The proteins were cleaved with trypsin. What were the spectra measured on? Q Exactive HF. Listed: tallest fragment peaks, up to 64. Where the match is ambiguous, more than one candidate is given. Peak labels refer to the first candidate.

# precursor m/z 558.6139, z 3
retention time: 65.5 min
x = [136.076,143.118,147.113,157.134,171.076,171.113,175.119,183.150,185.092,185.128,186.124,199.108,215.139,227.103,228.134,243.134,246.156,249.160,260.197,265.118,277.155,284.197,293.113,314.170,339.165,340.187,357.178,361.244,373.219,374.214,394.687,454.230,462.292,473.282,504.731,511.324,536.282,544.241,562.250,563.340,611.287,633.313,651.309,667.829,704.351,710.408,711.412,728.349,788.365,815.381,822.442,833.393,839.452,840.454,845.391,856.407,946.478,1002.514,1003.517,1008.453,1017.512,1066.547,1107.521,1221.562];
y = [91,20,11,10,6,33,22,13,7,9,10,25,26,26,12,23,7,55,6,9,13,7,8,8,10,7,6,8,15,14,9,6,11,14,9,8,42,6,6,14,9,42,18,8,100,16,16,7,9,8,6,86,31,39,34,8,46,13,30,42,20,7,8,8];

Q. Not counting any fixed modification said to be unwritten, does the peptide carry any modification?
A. Negative.

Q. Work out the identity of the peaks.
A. 136.08 imm. Y; 536.28 y4; 1008.45 y8; 845.39 y7; 175.12 y1; 651.31 y5; 373.22 y3; 183.15 a2; 339.17 ELN-18 internal; 394.69 y6^2; 504.73 y8^2; 788.37 y6; 611.29 y10^2; 667.83 y11^2; 1107.52 y9; 1221.56 y10; 340.19 b3; 454.23 PELN internal; 357.18 ELN internal

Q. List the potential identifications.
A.
* LPELNVYGHDYPTR (confident)
Probable second peptide in the scan: VALEAC[Carbamidomethyl]VQAR (2+, m/z 558.80): 171.11 b2; 246.16 y2; 284.20 b3; 374.21 y3; 473.28 y4; 633.31 y5; 704.35 y6; 833.39 y7; 946.48 y8; 1017.51 y9